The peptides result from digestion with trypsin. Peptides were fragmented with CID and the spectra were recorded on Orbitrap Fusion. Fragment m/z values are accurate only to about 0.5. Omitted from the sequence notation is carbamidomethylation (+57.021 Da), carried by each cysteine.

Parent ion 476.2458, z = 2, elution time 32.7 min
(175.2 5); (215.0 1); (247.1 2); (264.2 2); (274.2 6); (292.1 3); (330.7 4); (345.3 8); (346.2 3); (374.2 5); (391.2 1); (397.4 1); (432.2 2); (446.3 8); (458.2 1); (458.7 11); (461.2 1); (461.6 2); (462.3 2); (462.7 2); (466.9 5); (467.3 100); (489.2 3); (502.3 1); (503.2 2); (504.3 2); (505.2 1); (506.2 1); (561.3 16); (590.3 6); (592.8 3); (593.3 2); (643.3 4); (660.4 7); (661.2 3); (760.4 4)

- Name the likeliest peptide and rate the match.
  QYVDTAVR, probability 0.99

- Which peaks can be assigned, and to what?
  y1	175.2
b2	292.1
y6 2+	330.7
y3	345.3
b3-NH3	374.2
y4	446.3
parent-H2O 2+	467.3
b4-NH3	489.2
y5	561.3
b5-NH3	590.3
y6-NH3	643.3
b7-NH3	760.4

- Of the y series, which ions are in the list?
  y1, y3, y4, y5 and y6.

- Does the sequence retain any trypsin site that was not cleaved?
  The peptide contains none.

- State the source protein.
  40S ribosomal protein S3 (AB1Y20_010291, A0AB34K8H5), residues 166 to 173.